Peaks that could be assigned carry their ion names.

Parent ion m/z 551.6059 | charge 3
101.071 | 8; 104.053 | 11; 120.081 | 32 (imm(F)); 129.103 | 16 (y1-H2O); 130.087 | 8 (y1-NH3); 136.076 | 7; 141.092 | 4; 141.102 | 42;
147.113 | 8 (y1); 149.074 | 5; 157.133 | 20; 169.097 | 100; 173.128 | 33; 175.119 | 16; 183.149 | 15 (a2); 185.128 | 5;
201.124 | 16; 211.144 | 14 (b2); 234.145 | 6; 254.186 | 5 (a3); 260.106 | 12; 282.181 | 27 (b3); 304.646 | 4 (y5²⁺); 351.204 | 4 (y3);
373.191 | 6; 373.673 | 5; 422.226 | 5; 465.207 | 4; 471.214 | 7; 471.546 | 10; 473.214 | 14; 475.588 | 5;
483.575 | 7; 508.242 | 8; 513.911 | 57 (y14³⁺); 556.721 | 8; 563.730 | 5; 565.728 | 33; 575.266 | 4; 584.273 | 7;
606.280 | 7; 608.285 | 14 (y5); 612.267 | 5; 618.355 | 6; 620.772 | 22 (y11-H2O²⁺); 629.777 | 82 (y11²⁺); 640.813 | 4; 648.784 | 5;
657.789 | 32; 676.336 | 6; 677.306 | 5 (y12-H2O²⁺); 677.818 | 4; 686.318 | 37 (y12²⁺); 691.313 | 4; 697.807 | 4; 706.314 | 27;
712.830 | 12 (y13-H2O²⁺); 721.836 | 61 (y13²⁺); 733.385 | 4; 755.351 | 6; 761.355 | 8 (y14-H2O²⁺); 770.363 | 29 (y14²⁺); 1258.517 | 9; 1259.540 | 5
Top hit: LPAIPSEISVPC(cam)FGK, carrying a calcium ion in place of two protons (+37.947 Da) at an undetermined site [90%]
Observed mass: 1651.796 Da

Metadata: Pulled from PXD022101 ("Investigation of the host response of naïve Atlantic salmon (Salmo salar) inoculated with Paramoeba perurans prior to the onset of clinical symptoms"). Sampled organism(s): Salmo salar. Experimental condition: material: blood serum. The peptides result from digestion with trypsin. Spectra from Q Exactive, fragmentation method HCD.